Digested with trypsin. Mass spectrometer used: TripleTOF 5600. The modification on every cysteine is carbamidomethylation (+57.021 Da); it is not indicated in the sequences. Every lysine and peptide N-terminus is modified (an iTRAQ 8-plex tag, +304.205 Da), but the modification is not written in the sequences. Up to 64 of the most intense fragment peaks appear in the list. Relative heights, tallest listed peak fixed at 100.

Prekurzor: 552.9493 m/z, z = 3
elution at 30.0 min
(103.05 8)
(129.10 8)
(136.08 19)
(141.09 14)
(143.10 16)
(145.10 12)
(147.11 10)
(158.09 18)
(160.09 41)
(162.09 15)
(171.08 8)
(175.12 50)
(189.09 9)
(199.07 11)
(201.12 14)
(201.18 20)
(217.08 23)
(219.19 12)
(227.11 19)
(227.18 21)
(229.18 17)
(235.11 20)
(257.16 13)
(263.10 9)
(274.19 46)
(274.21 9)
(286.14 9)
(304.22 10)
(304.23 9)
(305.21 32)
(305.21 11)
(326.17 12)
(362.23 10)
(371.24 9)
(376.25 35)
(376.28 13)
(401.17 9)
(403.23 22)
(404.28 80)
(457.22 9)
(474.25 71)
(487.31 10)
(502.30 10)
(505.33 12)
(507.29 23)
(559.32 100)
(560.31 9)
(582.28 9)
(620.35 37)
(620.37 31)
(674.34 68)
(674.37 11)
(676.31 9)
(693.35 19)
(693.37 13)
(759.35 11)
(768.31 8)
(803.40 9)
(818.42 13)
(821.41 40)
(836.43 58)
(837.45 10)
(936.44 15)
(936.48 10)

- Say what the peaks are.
  y1-NH3 (158.09); y1 (175.12); internal-TD-CO (189.09); internal-TD-H2O (199.07); internal-TD (217.08); internal-DF-CO (235.11); y2-NH3 (257.16); internal-DF (263.10); y2 (274.19); internal-GVE (286.14); whole tag (305.21); a1 (376.28); y3 (403.23); b1 (404.28); y4 (502.30); b2 (505.33); y5 (559.32); b3 (620.35); y6 (674.34); y7-H2O (803.40); b5-H2O (818.42); y7 (821.41); b5 (836.43); y8 (936.44)

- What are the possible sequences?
  VTDTDFDGVEVR
Estimated probability: 0.99